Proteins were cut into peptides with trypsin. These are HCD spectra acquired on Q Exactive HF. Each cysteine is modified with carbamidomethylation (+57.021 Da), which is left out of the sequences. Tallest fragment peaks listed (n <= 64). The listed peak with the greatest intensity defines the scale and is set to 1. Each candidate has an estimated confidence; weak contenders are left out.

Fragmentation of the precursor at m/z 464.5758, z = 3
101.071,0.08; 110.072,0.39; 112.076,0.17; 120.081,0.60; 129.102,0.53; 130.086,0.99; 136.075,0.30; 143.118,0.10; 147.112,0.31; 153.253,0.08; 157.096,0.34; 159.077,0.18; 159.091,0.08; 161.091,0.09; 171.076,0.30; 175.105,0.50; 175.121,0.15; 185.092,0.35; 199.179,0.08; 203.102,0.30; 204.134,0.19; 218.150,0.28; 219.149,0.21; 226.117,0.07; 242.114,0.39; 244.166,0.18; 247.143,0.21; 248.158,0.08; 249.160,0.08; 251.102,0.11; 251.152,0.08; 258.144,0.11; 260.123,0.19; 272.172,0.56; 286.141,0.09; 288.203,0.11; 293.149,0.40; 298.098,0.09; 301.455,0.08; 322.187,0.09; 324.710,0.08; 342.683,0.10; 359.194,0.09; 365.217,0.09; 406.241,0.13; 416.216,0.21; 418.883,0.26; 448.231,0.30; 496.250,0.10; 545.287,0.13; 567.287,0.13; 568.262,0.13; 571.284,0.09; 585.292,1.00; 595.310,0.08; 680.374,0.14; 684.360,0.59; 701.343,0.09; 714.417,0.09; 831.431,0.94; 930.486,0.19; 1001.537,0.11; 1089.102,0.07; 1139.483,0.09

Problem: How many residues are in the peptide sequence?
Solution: Residue count: 12.

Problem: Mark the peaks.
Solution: y4 585.292 | y6 831.431 | imm(F) 120.081 | y5 684.360 | a2 175.105 | y4++ 293.149 | imm(H) 110.072 | int. TSA-H2O 242.114 | b2-H2O 185.092 | y3 448.231 | b2 203.102 | int. VF-CO 219.149 | y6++ 416.216 | int. VF 247.143 | int. TSA 260.123 | y7 930.486 | int. SA 159.077 | y1 175.121 | y4-NH3 568.262 | y8 1001.537 | int. SAV 258.144 | y2 288.203 | y5++ 342.683 | b3-H2O 286.141 | int. TSAV 359.194 | int. HC 298.098 | y10++ 595.310

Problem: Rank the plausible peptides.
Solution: TTTSAVFVHCLR
Confidence: 0.99

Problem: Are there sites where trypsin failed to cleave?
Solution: The peptide contains none.

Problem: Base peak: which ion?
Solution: m/z 585.292 represents y4, namely the last 4 residues (HCLR), charge 1+.